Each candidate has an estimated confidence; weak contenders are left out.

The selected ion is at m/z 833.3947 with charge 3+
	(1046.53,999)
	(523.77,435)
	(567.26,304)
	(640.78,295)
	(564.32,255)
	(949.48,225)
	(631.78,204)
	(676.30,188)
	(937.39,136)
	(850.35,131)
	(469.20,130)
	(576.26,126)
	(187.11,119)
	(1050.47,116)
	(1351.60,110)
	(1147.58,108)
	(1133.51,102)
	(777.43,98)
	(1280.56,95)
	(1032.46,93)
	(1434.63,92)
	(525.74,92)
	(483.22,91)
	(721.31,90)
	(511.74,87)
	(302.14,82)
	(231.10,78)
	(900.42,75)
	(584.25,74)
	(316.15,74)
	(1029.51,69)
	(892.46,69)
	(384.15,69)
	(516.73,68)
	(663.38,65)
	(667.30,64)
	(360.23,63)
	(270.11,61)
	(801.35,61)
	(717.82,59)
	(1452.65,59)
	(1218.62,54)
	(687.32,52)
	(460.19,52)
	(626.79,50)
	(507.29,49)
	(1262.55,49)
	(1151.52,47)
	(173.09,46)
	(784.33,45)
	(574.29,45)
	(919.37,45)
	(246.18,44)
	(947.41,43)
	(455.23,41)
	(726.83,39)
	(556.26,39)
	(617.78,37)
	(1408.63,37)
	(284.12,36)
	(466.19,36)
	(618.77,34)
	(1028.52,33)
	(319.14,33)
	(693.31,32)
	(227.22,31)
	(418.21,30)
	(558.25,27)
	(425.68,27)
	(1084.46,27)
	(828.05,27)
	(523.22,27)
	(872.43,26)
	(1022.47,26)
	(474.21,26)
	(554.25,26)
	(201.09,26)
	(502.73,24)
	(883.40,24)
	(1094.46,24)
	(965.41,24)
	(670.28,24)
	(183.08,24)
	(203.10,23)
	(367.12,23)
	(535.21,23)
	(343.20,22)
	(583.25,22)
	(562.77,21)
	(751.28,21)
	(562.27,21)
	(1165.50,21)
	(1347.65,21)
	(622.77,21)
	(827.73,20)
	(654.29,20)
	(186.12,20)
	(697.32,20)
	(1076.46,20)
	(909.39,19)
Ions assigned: 246.18 y2, 360.23 y3, 507.29 y4, 564.32 y5, 663.38 y6, 777.43 y7, 892.46 y8, 949.48 y9, 1046.53 y10, 523.77 y10++, 1147.58 y11, 574.29 y11++, 1218.62 y12, 1347.65 y13, 187.11 b2, 316.15 b3, 584.25 b5, 721.31 b6, 850.35 b7, 425.68 b7++, 937.39 b8, 469.20 b8++, 1050.47 b9, 525.74 b9++, 1151.52 b10, 576.26 b10++, 1280.56 b11, 640.78 b11++, 1351.60 b12, 676.30 b12++, 1452.65 b13, 726.83 b13++, 343.20 y3-NH3, 1028.52 y10-H2O, 1029.51 y10-NH3, 919.37 b8-H2O, 460.19 b8-H2O++, 1032.46 b9-H2O, 516.73 b9-H2O++, 1133.51 b10-H2O, 567.26 b10-H2O++, 1262.55 b11-H2O, 631.78 b11-H2O++, 667.30 b12-H2O++, 1434.63 b13-H2O, 717.82 b13-H2O++, 909.39 b17-H2O++, 556.26 a5, 693.31 a6, 1022.47 a9, 827.73 precursor-NH3+++, 173.09 int. AT, 183.08 int. EA-H2O, 201.09 int. EA, 203.10 int. TE-CO, 231.10 int. TE, 270.11 int. PGD, 284.12 int. TEA-H2O, 302.14 int. TEA, 319.14 int. GFN, 384.15 int. PGDN, 418.21 int. NVGF, 483.22 int. PGDNV, 535.21 int. EMHH
Rank 1: SVEMHHESLTEATPGDNVGFNVK
P(correct): 99%
Mass error: +3.2 ppm
Share of listed intensity explained: 85%
Bonds covered: 19 of 22
Residues the ladder does not order: S1-V2, M4-H5, V22-K23

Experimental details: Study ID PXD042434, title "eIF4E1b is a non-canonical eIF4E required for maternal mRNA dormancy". organism=Danio rerio. Proteins were proteolysed with trypsin. Precursors were fragmented using HCD.